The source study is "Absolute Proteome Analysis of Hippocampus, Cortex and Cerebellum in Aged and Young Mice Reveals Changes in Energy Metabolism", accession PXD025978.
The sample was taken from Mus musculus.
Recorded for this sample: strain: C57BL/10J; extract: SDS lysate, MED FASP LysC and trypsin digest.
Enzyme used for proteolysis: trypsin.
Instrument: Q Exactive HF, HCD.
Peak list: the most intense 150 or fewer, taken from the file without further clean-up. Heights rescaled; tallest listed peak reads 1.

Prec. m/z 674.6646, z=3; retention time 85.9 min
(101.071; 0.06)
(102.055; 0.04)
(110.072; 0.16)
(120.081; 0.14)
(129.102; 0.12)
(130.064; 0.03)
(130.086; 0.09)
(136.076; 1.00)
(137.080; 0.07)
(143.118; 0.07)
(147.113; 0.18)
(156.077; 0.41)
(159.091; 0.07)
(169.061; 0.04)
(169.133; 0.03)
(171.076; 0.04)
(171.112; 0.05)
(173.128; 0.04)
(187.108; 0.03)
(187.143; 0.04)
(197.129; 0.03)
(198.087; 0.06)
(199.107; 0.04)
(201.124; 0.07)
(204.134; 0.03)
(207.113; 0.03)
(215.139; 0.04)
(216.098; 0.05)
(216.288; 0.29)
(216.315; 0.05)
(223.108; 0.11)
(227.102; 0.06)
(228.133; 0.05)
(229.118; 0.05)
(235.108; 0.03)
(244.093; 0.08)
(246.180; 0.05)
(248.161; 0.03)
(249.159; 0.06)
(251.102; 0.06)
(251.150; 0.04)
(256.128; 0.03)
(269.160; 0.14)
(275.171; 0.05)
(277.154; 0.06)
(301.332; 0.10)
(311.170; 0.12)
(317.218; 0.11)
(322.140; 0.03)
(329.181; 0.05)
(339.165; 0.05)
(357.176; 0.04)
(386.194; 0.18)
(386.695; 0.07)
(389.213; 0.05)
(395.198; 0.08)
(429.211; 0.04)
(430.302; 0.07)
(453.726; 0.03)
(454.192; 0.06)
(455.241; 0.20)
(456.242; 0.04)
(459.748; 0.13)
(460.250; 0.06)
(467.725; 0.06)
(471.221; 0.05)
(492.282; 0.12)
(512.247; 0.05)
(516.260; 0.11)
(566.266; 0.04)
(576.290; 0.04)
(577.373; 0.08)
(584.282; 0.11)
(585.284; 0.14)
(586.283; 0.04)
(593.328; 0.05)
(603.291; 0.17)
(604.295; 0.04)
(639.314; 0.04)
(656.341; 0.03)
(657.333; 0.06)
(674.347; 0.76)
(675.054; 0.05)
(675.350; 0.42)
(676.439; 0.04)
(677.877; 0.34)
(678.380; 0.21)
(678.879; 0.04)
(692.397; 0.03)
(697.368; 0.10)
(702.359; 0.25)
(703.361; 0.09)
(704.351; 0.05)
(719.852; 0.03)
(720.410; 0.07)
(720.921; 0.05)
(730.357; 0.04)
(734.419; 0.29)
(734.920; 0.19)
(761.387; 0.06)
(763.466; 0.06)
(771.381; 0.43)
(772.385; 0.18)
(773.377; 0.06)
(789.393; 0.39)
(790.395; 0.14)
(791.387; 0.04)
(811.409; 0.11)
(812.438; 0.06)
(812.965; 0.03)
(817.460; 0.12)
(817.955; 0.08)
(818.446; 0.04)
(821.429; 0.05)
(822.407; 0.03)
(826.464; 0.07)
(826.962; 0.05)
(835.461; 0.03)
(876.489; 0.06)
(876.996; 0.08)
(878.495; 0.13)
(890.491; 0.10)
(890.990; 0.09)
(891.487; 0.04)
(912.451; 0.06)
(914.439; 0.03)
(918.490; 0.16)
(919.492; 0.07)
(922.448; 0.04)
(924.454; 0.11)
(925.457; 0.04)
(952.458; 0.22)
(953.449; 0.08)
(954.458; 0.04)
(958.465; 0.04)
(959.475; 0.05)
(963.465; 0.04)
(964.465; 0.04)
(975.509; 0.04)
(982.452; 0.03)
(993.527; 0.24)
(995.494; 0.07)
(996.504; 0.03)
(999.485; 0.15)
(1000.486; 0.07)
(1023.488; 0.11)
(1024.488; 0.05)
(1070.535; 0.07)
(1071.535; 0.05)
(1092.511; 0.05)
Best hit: REVMSVSYASTNLEWLH
ID confidence: 99%
Other possibilities: none found
Elemental formula: C89H136N24O28S | Theoretical neutral mass: 2020.9677 Da | Precursor error: +2.1 ppm | Neutral mass: 2020.972 Da | Termini: one end was not made by the enzyme | Stretches of unproven order: R1-M4
Explained peaks: 156.077: y1; 269.160: y2; 455.241: y3; 584.282: y4; 697.368: y5; 811.409: y6; 912.451: y7; 999.485: y8; 1070.535: y9; 516.260: b4; 603.291: b5; 702.359: b6; 789.393: b7; 395.198: b7^2; 952.458: b8; 1023.488: b9; 512.247: b9^2; 719.852: b13^2; 251.150: y2-H2O; 566.266: y4-H2O; 982.452: y8-NH3; 585.284: b5-H2O; 771.381: b7-H2O; 386.194: b7-H2O^2; 467.725: b8-H2O^2; 1092.511: b10-H2O; 924.454: a8; 995.494: a9; 187.108: int(SV); 198.087: int(TN-H2O); 201.124: int(EV-CO); 207.113: int(YA-CO); 216.098: int(TN); 223.108: int(SY-CO); 228.133: int(NL); 229.118: int(EV); 235.108: int(YA); 251.102: int(SY); 311.170: int(TNL-H2O); 322.140: int(SYA); 329.181: int(TNL); 339.165: int(NLE-H2O); 357.176: int(NLE); 429.211: int(LEW); 102.055: E immonium; 110.072: H immonium; 136.076: Y immonium; 159.091: W immonium; 137.080: Y immonium M+1; 386.695: b7-H2O^2 M+1; 456.242: y3 M+1; 586.283: b5-H2O M+1; 604.295: b5 M+1; 703.361: b6 M+1; 772.385: b7-H2O M+1; 790.395: b7 M+1; 925.457: a8 M+1; 996.504: a9 M+1; 1000.486: y8 M+1; 1024.488: b9 M+1; 1071.535: y9 M+1